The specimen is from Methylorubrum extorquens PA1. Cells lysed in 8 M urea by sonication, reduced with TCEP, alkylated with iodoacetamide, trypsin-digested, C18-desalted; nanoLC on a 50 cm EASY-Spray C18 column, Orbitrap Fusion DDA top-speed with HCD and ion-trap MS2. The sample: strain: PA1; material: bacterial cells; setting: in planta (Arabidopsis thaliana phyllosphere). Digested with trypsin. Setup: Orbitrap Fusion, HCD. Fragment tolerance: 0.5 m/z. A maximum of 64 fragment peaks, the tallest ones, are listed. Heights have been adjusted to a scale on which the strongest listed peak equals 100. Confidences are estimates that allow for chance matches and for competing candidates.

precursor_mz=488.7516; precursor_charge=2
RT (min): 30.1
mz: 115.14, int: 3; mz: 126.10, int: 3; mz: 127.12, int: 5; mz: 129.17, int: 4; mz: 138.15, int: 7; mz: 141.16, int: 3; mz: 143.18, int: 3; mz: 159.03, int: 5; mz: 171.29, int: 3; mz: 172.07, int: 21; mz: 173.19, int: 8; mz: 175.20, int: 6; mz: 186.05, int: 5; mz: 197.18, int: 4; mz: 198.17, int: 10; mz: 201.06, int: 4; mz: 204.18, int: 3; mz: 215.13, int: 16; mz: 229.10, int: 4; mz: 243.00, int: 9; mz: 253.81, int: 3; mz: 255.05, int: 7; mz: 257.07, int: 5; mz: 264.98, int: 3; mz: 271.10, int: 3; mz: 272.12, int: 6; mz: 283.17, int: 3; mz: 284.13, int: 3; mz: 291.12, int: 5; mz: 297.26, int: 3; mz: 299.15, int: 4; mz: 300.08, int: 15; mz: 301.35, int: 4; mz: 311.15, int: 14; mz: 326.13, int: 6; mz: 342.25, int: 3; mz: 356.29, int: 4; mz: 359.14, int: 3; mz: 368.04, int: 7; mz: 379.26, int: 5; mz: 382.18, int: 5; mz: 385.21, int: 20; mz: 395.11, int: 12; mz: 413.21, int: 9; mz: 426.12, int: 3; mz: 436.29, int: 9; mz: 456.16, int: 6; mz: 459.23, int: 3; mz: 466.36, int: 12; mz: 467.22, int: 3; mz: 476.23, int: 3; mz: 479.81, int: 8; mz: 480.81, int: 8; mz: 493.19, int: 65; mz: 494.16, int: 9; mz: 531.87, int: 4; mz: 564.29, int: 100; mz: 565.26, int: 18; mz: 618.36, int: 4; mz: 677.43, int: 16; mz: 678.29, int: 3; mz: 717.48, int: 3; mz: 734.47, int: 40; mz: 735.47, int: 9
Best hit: GGGAGLAGGGFR [99%]
Molecular formula: C41H65N15O13
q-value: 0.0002
Neutral mass: 975.489 Da
Order taken from the database: G10-F11
Fragment matches: {"y6+": 564.29, "y5+": 493.19, "y8+": 734.47, "b3+": 172.07, "a6+": 385.21, "y6+ 13C": 565.26, "a4+": 215.13, "y7+": 677.43, "b5+": 300.08, "b6-H2O+": 395.11, "b7-H2O+": 466.36, "b4+": 243.00, "b6+": 413.21, "y8+ 13C": 735.47, "y4+": 436.29, "y5+ 13C": 494.16, "p-H2O++": 479.81, "y1+": 175.20, "a5+": 272.12, "y3+": 379.26, "b2+": 115.14, "y5-NH3+": 476.23, "y7+ 13C": 678.29, "b7-H2O+ 13C": 467.22}